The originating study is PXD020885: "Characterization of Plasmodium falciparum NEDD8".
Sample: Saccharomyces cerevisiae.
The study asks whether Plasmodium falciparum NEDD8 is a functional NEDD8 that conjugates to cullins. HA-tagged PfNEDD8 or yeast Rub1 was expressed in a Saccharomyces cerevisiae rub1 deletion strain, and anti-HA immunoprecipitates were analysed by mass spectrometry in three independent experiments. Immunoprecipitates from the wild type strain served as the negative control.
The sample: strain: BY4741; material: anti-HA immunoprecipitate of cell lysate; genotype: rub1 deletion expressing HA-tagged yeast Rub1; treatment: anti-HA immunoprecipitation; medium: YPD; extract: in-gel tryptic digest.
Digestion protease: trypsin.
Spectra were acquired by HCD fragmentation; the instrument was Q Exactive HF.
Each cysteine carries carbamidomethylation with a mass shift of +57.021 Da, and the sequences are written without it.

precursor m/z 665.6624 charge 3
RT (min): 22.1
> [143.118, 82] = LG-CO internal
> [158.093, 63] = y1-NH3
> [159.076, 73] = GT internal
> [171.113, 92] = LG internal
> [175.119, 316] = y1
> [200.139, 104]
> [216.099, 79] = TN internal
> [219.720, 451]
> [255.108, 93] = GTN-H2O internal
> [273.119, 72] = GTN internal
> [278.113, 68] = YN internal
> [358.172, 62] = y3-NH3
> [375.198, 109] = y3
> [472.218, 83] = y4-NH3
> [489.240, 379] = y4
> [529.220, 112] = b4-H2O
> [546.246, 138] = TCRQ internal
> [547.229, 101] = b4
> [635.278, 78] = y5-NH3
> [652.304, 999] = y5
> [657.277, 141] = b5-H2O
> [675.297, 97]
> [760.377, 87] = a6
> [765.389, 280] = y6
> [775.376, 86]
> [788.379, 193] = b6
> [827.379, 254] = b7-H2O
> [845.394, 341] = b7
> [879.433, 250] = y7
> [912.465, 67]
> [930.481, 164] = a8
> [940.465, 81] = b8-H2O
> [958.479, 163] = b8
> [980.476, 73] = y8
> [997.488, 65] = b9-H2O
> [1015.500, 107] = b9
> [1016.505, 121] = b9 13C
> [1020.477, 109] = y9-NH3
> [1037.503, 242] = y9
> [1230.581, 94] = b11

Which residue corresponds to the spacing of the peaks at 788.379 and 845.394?
Taking the difference yields 57.015, in agreement with glycine (G), residue mass 57.021.

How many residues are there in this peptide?
Residues: 17.

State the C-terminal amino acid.
R = arginine.

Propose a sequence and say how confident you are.
ETCRQLGLGTNIYNAER
Probability correct: 99%

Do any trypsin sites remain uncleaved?
1 (after R4).

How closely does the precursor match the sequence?
The calculated m/z equals 665.6619; accordingly, the error equals +0.7 ppm.

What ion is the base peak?
The signal at m/z 652.304 corresponds to y5, namely the last 5 residues (YNAER), charge 1+.

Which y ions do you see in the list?
y1, y3, y4, y5, y6, y7, y8 and y9.